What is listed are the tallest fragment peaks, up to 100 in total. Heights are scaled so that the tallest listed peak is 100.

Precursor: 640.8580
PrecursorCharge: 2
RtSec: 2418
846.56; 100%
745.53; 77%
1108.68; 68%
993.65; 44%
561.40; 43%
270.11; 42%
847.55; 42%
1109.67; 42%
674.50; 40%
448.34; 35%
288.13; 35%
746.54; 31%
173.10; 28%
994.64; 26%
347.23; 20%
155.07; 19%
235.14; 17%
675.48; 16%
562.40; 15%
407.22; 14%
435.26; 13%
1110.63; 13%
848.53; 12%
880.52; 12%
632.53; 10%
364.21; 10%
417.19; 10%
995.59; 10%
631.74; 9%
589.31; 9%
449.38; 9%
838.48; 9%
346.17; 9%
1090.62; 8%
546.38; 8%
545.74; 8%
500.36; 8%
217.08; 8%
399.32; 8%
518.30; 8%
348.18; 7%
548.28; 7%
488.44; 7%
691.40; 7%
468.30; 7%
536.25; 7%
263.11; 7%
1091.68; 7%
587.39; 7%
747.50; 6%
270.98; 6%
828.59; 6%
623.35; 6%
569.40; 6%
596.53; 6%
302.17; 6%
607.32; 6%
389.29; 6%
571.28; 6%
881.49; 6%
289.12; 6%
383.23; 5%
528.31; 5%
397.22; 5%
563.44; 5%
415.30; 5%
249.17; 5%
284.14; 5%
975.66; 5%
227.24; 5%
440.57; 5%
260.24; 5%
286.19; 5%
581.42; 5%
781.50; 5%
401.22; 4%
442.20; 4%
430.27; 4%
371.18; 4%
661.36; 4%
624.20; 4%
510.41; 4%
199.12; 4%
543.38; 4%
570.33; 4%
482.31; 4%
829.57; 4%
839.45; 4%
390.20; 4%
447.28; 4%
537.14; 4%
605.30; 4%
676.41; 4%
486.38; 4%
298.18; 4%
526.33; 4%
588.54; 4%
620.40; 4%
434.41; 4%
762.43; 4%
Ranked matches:
* ATDFTAILTSIK (prob. 99%)
Mods: none | Chemical formula: C58H97N13O19 | Precursor error: -0.7 ppm | Intensity explained: 67% | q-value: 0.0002 | Order taken from the database: A1-T2, S10-K12
Peak labels: 155.07 (b2-H2O) | 173.10 (b2) | 270.11 (b3-H2O) | 288.13 (b3) | 347.23 (y3) | 407.22 (a4) | 417.19 (b4-H2O) | 430.27 (y4-H2O) | 435.26 (b4) | 448.34 (y4) | 449.38 (y4 13C) | 518.30 (b5-H2O) | 536.25 (b5) | 543.38 (y5-H2O) | 561.40 (y5) | 562.40 (y5 13C) | 589.31 (b6-H2O) | 607.32 (b6) | 631.74 (p-H2O++) | 674.50 (y6) | 675.48 (y6 13C) | 745.53 (y7) | 746.54 (y7 13C) | 828.59 (y8-H2O) | 846.56 (y8) | 847.55 (y8 13C) | 975.66 (y9-H2O) | 993.65 (y9) | 994.64 (y9 13C) | 1090.62 (y10-H2O) | 1108.68 (y10) | 1109.67 (y10 13C)

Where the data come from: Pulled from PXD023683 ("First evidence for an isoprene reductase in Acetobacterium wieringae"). Proteins were digested with trypsin. Spectra were acquired by HCD fragmentation; the instrument was Orbitrap Fusion Lumos. The fragment scans are low resolution (about ±0.5 m/z).